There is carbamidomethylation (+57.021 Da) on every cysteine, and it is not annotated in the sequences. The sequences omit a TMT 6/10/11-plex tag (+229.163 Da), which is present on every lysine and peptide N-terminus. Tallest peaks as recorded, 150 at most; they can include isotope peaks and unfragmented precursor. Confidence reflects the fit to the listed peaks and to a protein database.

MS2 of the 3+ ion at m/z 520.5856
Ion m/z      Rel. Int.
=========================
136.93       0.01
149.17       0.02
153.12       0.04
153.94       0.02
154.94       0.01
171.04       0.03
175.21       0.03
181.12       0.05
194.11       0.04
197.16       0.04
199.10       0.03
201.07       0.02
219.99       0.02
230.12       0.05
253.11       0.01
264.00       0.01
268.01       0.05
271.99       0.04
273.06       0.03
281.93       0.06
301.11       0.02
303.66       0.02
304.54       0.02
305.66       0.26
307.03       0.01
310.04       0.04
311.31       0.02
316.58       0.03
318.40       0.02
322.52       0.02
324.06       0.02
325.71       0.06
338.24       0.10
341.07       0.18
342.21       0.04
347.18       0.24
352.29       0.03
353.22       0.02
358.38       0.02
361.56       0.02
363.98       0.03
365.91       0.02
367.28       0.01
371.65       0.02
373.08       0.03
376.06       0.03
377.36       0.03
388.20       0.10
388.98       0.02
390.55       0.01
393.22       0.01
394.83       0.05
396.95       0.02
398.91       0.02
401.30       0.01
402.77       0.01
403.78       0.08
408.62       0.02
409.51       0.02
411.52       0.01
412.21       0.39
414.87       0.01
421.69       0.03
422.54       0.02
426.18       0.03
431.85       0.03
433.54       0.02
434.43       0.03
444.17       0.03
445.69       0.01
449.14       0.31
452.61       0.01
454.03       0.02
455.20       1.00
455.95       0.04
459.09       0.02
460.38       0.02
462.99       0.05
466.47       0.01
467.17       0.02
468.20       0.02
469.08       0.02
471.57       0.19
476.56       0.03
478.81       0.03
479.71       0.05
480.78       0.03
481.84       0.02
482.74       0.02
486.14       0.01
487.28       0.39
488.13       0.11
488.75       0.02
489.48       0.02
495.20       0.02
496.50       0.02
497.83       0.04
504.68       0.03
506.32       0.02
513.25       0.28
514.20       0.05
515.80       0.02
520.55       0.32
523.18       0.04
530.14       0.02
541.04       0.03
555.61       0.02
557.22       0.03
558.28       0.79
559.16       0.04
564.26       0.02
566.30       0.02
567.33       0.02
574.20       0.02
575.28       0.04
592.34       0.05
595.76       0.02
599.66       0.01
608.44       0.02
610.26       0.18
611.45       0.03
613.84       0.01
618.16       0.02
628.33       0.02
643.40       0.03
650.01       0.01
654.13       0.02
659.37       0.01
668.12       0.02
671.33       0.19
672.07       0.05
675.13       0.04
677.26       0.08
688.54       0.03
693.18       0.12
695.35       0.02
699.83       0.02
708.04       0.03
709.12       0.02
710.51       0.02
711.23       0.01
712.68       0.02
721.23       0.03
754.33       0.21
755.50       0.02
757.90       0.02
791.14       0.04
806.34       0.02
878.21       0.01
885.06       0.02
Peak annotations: b2 at 388.20, b3 at 487.28, b4 at 558.28, b5 at 671.33, b11²⁺ at 693.18, y3-H3PO4 at 341.07, y4-H3PO4 at 412.21, y5-H3PO4 at 513.25, y6-H3PO4²⁺ at 305.66, b6-H3PO4 at 754.33, y6-H3PO4 or b10²⁺ at 610.26, y5-H3PO4 isotope at 514.20, b4 isotope at 559.16, b6-H3PO4 isotope at 755.50
Ranked matches: {"ASVALT(+79.97)PTAPS(+79.97)R": "85%", "ASVALT(+79.97)PT(+79.97)APSR": "15%"}
PTMs: phosphorylation on T6 and phosphorylation on S11 | Chemical formula: C58[13C]4H109N16[15N]O25P2 | Calculated monoisotopic mass: 1558.7360 Da | Intensity explained: 37% | Cleavages seen: 5 of 11 | Protein match: Protein ITPRID2 (ITPRID2, P28290) | Residues: 1151-1162 | Protein's organism: Homo sapiens | Neutral mass: 1558.735 Da

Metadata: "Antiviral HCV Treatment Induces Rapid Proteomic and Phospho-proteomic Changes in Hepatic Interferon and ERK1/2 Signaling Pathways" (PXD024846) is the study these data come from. Origin (species): Homo sapiens. Recorded for this sample: material: liver biopsy; clinical group: chronic hepatitis C virus infection; treatment: before and after direct-acting antiviral therapy mixed in TMT plex. Recorded on Orbitrap Fusion. Fragment masses are of low resolution, good to about 0.5 m/z.